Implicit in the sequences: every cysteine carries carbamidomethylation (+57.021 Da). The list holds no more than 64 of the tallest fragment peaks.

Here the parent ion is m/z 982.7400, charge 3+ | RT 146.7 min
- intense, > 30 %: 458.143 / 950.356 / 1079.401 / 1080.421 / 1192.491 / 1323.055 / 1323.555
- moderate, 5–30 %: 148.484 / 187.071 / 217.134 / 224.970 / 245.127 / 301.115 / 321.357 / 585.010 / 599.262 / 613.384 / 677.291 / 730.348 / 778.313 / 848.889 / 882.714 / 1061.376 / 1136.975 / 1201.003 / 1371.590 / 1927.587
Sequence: GENPFEIQ[Deamidated]DHSQDQQIEGDEEDEEK [0.30]; GENPFEIQDHSQ[Deamidated]DQQIEGDEEDEEK [0.20]; GENPFEIQDHSQDQ[Deamidated]QIEGDEEDEEK [0.20]; GENPFEIQDHSQDQQ[Deamidated]IEGDEEDEEK [0.15]
Protein's organism: Homo sapiens
Interpreted peaks (first sequence): y_6 778.31 | y_8 950.36 | y_9 1079.40 | y_10 1192.49 | y_18++ 1080.42 | y_19++ 1136.98 | y_22++ 1323.56 | b_2 187.07 | b_3 301.12 | y_9-H2O 1061.38 | y_23-H2O++ 1371.59 | int. PF-CO 217.13 | int. PF 245.13

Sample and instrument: The sample comes from Homo sapiens. The sample: strain: U2OS; material: whole cell lysate; method: SILAC (light vs heavy arginine), Q Exactive Top10 DDA. The proteins underwent trypsin digestion. Dissociation method: HCD.